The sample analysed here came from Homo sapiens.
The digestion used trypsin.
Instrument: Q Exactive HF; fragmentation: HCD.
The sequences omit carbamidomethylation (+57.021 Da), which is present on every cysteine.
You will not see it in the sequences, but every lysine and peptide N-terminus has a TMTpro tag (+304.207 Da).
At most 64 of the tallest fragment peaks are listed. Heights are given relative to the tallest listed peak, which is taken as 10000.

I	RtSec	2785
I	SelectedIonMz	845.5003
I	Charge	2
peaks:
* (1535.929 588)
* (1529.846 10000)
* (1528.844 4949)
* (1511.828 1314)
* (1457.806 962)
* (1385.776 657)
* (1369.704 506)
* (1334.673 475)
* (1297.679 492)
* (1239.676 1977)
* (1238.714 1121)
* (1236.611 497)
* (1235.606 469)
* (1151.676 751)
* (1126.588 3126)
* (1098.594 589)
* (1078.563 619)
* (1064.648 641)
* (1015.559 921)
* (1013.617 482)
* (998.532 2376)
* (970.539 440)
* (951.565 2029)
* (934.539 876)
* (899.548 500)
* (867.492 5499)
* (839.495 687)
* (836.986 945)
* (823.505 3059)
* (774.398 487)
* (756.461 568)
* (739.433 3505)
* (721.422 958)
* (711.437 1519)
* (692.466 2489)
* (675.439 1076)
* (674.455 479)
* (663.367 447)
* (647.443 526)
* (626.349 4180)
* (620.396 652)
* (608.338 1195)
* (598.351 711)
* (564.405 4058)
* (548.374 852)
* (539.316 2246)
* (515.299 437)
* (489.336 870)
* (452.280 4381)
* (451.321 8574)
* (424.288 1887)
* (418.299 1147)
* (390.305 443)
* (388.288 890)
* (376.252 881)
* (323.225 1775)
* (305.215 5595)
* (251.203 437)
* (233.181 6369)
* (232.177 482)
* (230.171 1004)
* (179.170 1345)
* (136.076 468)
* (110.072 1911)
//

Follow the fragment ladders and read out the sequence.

The neutral mass is 1688.986 Da for the 2+ precursor at m/z 845.5003.

y ladder, read from the C-terminal end, beginning with water plus a proton (19.018):
y1 451.321: +432.303 = K(+304.21)
y2 564.405: +113.084 = L/I
y3 692.466: +128.061 = Q
y4 823.505: +131.039 = M
y5 951.565: +128.060 = Q
y6 1064.648: +113.083 = L/I
y7 1151.676: +87.028 = S
y8 1238.714: +87.038 = S
What remains between the final y ion and the whole peptide (MH+)? 451.28 = F with the terminal +304.21

Start at 1.007 (a proton) and follow the b series from the N-terminus:
b1 452.280: +451.273 = F with the terminal +304.21
b2 539.316: +87.036 = S
b3 626.349: +87.033 = S
b4 739.433: +113.084 = L/I
b5 867.492: +128.059 = Q
b6 998.532: +131.040 = M
b7 1126.588: +128.056 = Q
b8 1239.676: +113.088 = L/I
Taking water and the last b ion from MH+ leaves 432.31 = K(+304.21)

The matching peptide is FSSIQMQLK; 1688.978 Da is its calculated mass. These steps cannot tell L from I.

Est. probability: 99%
Labelled peaks:
| m/z | ion |
|---|---|
| 451.321 | y1 |
| 564.405 | y2 |
| 692.466 | y3 |
| 823.505 | y4 |
| 951.565 | y5 |
| 1064.648 | y6 |
| 1151.676 | y7 |
| 1238.714 | y8 |
| 452.280 | b1 |
| 539.316 | b2 |
| 626.349 | b3 |
| 739.433 | b4 |
| 867.492 | b5 |
| 998.532 | b6 |
| 1126.588 | b7 |
| 1239.676 | b8 |
| 674.455 | y3-H2O |
| 675.439 | y3-NH3 |
| 934.539 | y5-NH3 |
| 608.338 | b3-H2O |
| 721.422 | b4-H2O |
| 424.288 | a1 |
| 598.351 | a3 |
| 711.437 | a4 |
| 839.495 | a5 |
| 970.539 | a6 |
| 1098.594 | a7 |
| 836.986 | precursor-NH3^2 |
| 305.215 | cleaved tag |